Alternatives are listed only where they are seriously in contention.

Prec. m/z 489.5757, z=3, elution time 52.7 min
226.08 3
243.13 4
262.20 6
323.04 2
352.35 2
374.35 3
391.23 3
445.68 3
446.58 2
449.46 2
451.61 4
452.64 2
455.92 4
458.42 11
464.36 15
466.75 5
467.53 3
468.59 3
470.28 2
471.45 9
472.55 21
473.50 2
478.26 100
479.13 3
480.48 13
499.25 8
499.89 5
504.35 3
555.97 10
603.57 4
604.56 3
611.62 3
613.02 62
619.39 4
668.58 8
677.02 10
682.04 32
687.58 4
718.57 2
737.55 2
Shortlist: {"NQNISYKDLEDK": 0.99}
PTMs: none
Calculated monoisotopic mass: 1465.7049 Da
Mass error: +0.3 ppm
Matched intensity: 31%
Backbone bonds with an ion: 9 of 11
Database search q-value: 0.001
Protein: 65 kDa membrane protein (NWMN_1872, A6QIG2)
Location: 184-195
Protein's organism: Staphylococcus aureus
Neutral mass: 1465.705 Da
Order taken from the database: Y6-K7, D11-K12
Fragment assignments:
226.08 → b2-NH3
243.13 → b2
262.20 → y2
391.23 → y3
455.92 → y7 2+
470.28 → b4
499.25 → y8 2+
504.35 → y4
555.97 → y9 2+
613.02 → y10 2+
619.39 → y5
677.02 → y11 2+

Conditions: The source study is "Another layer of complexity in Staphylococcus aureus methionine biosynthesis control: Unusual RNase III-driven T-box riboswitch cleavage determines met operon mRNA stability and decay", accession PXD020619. Organism(s): Staphylococcus aureus subsp. aureus str. Newman. The study examines how a T-box riboswitch and RNase III/RNase J-mediated RNA decay control the methionine biosynthesis operon metICFE-mdh in Staphylococcus aureus. For proteomics, bacteria grown in chemically defined medium without methionine were given methionine and sampled over time, both for label-free protein quantification and for protein half-life determination by a SILAC-style heavy/light arginine and lysine medium switch. The proteins were cleaved with trypsin. Fragmentation = CID. MS2 resolution: low (0.5 m/z tolerance).